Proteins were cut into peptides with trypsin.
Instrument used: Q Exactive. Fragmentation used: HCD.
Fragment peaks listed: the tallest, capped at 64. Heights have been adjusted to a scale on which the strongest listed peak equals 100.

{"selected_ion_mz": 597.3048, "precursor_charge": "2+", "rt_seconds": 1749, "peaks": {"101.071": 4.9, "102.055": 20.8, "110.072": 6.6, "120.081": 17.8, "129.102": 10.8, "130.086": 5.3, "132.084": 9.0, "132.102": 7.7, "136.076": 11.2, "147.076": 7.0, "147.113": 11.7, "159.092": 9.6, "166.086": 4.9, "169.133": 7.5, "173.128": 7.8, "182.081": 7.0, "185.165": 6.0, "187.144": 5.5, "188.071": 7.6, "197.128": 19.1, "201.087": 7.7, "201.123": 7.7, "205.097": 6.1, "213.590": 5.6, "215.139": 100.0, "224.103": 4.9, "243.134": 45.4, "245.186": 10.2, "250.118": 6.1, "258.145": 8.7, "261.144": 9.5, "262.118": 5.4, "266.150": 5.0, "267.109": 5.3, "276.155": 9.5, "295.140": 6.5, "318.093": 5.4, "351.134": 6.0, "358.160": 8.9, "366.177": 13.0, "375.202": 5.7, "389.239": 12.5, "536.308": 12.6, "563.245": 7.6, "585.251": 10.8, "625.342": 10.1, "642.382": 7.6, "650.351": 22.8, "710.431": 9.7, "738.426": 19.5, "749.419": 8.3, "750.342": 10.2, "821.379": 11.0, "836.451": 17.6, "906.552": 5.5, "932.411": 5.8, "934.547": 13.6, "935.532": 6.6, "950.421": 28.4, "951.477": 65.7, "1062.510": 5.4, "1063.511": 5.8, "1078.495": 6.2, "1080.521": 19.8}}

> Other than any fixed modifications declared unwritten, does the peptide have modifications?
Affirmative: deamidation on Q2.

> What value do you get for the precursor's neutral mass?
The m/z less the proton mass (1.00728), all multiplied by 2, is 1192.595 Da.

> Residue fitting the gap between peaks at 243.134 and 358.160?
A gap of 115.026 fits aspartate (D), residue mass 115.027.

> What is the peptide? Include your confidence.
LQ(+0.98)DSVNFLEK
Estimated confidence: secure

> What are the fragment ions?
147.113 -> y1 +K, 276.155 -> y2 +E, 389.239 -> y3 +L, 536.308 -> y4 +F, 650.351 -> y5 +N, 749.419 -> y6 +V, 836.451 -> y7 +S, 951.477 -> y8 +D, 1080.521 -> y9 +Q(+0.98), 243.134 -> b2 +LQ(+0.98), 358.160 -> b3 +D, 129.102 -> y1-18, 130.086 -> y1-17, 258.145 -> y2-18, 1062.510 -> y9-18, 215.139 -> a2, 262.118 -> internal NF, 375.202 -> internal NFL, 102.055 -> imm E, 120.081 -> imm F, 1063.511 -> y9-18 iso1

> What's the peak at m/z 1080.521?
At m/z 1080.521: y9, corresponding to the last 9 residues (QDSVNFLEK), charge 1+.

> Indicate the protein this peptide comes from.
Uroporphyrinogen-III C-methyltransferase (O6C86_00050, A0AAP3HAT7), residues 247 to 256; it is shared, with other genes numbering 4.

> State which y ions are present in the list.
y1, y2, y3, y4, y5, y6, y7, y8 and y9.